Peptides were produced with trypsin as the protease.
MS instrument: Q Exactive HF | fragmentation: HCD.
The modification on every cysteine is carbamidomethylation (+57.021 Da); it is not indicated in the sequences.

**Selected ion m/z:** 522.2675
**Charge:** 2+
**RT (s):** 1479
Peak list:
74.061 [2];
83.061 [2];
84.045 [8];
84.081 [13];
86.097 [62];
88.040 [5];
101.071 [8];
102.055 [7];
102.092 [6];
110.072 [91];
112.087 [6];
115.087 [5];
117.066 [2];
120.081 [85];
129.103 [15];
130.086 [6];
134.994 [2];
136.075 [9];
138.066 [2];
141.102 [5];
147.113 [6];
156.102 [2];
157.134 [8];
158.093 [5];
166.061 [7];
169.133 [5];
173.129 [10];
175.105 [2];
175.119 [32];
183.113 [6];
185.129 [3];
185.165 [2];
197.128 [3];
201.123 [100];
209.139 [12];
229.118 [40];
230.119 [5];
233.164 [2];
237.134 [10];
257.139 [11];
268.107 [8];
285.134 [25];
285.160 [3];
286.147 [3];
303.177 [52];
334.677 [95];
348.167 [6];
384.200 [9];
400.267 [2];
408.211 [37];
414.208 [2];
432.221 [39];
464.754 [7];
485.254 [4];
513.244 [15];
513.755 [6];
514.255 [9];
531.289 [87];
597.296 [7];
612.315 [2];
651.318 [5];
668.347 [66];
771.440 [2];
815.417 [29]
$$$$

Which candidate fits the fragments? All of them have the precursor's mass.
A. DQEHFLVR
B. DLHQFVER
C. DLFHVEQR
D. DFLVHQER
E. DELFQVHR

Selected: C, DLFHVEQR. Matches among the b and y ions: 2 for A, 5 for B, 12 for C, 6 for D and 2 for E.

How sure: confident, 99%
Fragment matches:
m/z 175.119: y1
m/z 303.177: y2
m/z 432.221: y3
m/z 531.289: y4
m/z 668.347: y5
m/z 334.677: y5²⁺
m/z 815.417: y6
m/z 408.211: y6²⁺
m/z 464.754: y7²⁺
m/z 229.118: b2
m/z 513.244: b4
m/z 612.315: b5
m/z 158.093: y1-NH3
m/z 414.208: y3-H2O
m/z 651.318: y5-NH3
m/z 88.040: a1
m/z 201.123: a2
m/z 485.254: a4
m/z 513.755: prec-NH3²⁺
m/z 209.139: int(HV-CO)
m/z 237.134: int(HV)
m/z 257.139: int(FH-CO)
m/z 285.134: int(FH)
m/z 384.200: int(FHV)
m/z 84.045: imm E-H2O
m/z 86.097: imm L/I
m/z 101.071: imm Q
m/z 102.055: imm E
m/z 110.072: imm H
m/z 112.087: imm R-NH3
m/z 120.081: imm F